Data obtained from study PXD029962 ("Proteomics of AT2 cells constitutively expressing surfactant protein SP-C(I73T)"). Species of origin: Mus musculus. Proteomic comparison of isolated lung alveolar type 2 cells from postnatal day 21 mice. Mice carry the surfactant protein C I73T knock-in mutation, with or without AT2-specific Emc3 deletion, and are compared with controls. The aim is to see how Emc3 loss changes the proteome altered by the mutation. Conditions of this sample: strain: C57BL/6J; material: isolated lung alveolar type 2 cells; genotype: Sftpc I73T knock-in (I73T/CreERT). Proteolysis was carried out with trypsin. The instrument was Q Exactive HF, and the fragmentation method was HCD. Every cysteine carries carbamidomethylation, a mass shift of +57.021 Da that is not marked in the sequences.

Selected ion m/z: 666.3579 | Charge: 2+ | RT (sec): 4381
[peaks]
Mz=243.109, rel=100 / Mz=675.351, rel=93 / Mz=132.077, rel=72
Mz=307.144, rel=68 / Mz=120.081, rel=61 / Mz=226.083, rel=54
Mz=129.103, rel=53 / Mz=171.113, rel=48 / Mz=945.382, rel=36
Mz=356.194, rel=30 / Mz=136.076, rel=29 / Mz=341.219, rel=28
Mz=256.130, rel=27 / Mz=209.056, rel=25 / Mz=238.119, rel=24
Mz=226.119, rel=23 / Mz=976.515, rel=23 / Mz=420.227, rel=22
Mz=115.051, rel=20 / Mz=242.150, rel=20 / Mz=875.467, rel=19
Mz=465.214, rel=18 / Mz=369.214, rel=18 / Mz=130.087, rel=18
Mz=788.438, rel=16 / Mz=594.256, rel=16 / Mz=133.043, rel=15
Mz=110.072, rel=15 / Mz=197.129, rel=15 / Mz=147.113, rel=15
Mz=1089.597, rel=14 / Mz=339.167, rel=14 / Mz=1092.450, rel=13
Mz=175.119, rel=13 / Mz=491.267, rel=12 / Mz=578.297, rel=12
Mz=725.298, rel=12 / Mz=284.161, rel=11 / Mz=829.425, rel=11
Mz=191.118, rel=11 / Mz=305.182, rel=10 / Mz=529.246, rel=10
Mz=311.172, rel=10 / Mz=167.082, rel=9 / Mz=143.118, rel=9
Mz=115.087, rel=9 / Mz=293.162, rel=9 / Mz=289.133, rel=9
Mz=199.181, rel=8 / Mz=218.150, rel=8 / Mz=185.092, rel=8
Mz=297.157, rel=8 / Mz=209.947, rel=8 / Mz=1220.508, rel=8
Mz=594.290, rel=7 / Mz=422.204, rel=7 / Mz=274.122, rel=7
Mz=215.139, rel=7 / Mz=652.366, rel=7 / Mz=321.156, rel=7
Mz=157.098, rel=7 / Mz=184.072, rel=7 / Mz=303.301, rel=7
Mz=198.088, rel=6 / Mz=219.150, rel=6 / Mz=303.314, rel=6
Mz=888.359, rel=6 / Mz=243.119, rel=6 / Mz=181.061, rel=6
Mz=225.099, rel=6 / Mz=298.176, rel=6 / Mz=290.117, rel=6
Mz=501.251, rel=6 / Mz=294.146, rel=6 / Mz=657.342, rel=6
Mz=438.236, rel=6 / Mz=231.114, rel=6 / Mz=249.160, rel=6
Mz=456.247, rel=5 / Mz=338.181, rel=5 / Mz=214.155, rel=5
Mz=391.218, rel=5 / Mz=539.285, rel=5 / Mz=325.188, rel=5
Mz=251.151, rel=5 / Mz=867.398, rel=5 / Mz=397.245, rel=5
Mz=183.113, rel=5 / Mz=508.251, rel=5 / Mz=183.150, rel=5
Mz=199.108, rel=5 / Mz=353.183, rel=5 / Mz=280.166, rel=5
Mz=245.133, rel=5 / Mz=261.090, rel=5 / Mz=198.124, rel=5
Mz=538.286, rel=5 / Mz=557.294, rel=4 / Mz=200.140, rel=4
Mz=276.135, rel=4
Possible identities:
- NQLTSLPSAICK: 99%
PTMs: only the fixed ones
Monoisotopic mass: 1330.6915 Da
Precursor error: +7.3 ppm
Cleavages seen: 10 of 11
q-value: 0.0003
Source protein: Protein flightless-1 homolog (Flii, Q9JJ28)
Location: 279-290
Observed mass: 1330.701 Da
Matched peaks: {"147.113": "y1", "307.144": "y2", "420.227": "y3", "491.267": "y4", "578.297": "y5", "675.351": "y6", "338.181": "y6++", "788.438": "y7", "875.467": "y8", "438.236": "y8++", "976.515": "y9", "1089.597": "y10", "243.109": "b2", "356.194": "b3", "129.103": "y1-H2O", "130.087": "y1-NH3", "289.133": "y2-H2O", "290.117": "y2-NH3", "225.099": "b2-H2O", "226.083": "b2-NH3", "339.167": "b3-NH3", "657.342": "precursor-H2O++", "238.119": "internal PSA-H2O", "256.130": "internal PSA", "280.166": "internal SLP-H2O", "298.176": "internal SLP", "369.214": "internal LPSA", "529.246": "internal PSAIC", "133.043": "immonium C(cam)"}
Looks chimeric with: IGAFGYMECSAK, 2+, precursor 667.30. Ions: b2 171.113, y2 218.150, b3 242.150, y3 305.182, y4 465.214, y5 594.256, y6 725.298, y7 888.359, y8 945.382, y9 1092.450, y11 1220.508